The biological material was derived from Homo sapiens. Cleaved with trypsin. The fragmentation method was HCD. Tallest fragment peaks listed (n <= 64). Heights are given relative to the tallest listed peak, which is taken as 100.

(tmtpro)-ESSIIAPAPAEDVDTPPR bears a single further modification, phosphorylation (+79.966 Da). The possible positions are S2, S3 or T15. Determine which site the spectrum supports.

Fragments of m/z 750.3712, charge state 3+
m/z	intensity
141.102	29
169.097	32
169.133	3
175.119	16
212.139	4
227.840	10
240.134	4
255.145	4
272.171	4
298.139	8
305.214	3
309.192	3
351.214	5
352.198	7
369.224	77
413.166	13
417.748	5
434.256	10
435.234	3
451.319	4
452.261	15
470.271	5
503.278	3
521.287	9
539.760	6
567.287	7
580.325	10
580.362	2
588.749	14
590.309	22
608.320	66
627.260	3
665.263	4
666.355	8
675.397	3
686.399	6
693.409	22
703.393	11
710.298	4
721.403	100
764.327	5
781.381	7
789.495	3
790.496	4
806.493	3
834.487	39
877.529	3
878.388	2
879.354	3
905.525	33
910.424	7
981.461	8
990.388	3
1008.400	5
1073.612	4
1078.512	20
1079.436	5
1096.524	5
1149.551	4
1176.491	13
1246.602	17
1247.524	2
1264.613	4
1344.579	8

Modification site T15, peptide (tmtpro)-ESSIIAPAPAEDVDT(ph)PPR. ion(s): b3 at 608.320, b4 at 721.403 and b5 at 834.487 | fits: T15 | does not fit: S3. There is a fit between b3 at 608.320, b4 at 721.403 and b5 at 834.487 and T15, and none between b3 at 608.320, b4 at 721.403 and b5 at 834.487 and S2.

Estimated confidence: almost certain, 99%
Ions assigned: internal AP-28 (141.102), internal AP (169.097), y1 (175.119), internal APA (240.134), y2-17 (255.145), y2 (272.171), internal PAE (298.139), cleaved tag (305.214), y3-18 (351.214), y3-17 (352.198), y3 (369.224), internal PAED (413.166), b1 (434.256), y4-98 (452.261), b2-18 (503.278), b2 (521.287), y10-98(2+) (539.760), y5-98 (567.287), a3 (580.325), y10(2+) (588.749), b3-18 (590.309), b3 (608.320), internal PAEDVD (627.260), y5 (665.263), y6-98 (666.355), a4 (693.409), b4-18 (703.393), b4 (721.403), y6 (764.327), y7-98 (781.381), a5 (806.493), b5 (834.487), a6 (877.529), y7 (879.354), b6 (905.525), y8-98 (910.424), y9-98 (981.461), y8-18 (990.388), y8 (1008.400), b8 (1073.612), y10-98 (1078.512), y9 (1079.436), y11-98 (1149.551), y10 (1176.491), y12-98 (1246.602), y11 (1247.524), y12 (1344.579)